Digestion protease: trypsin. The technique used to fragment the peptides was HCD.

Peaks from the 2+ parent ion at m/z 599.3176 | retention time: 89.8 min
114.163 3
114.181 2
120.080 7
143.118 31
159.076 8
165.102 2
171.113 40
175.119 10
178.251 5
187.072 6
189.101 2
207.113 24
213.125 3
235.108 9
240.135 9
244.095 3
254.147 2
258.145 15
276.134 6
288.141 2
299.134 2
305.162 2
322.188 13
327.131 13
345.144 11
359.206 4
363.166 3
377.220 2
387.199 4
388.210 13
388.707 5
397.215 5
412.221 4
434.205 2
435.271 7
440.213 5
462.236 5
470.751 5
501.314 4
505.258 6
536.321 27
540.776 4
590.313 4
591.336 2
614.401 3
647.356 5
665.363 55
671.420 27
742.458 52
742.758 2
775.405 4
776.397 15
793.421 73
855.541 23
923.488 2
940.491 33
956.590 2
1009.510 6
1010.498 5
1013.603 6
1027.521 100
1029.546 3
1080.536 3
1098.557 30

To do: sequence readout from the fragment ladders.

A precursor at m/z 599.3176 with charge 2+ means a neutral mass of 1196.621 Da.

y ions, from the C-terminus, starting at water plus a proton (19.018):
y1 175.119: +156.101 = R
y2 322.188: +147.069 = F
y3 435.271: +113.083 = L/I
y4 536.321: +101.050 = T
y5 665.363: +129.042 = E
y6 793.421: +128.058 = Q
y7 940.491: +147.070 = F
y8 1027.521: +87.030 = S
y9 1098.557: +71.036 = A
The gap from the last y ion to the whole peptide (MH+) is 99.07, which corresponds to V

From the N-terminus, the b series, with one proton (1.007) as its origin:
b2 171.113: +170.106 = a gap, perhaps A + V, or G + L/I
b3 258.145: +87.032 = S

The matched sequence, VASFQETLFR, has a theoretical mass of 1196.619 Da. The ladders do not distinguish L from I.

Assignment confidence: very strong
Assigned peaks:
mz,ion
120.080,F immonium
143.118,a2
159.076,int. AS
171.113,b2
175.119,y1
207.113,int. SF-28
235.108,int. SF
240.135,b3-18
258.145,b3
276.134,int. FQ
305.162,y2-17
322.188,y2
363.166,int. SFQ
387.199,b4-18
388.210,y6-18(2+)
397.215,y6(2+)
434.205,int. ASFQ
435.271,y3
462.236,y7-17(2+)
470.751,y7(2+)
505.258,y8-18(2+)
536.321,y4
540.776,y9-18(2+)
590.313,precursor-18(2+)
647.356,y5-18
665.363,y5
775.405,y6-18
776.397,y6-17
793.421,y6
940.491,y7
1009.510,y8-18
1010.498,y8-17
1027.521,y8
1098.557,y9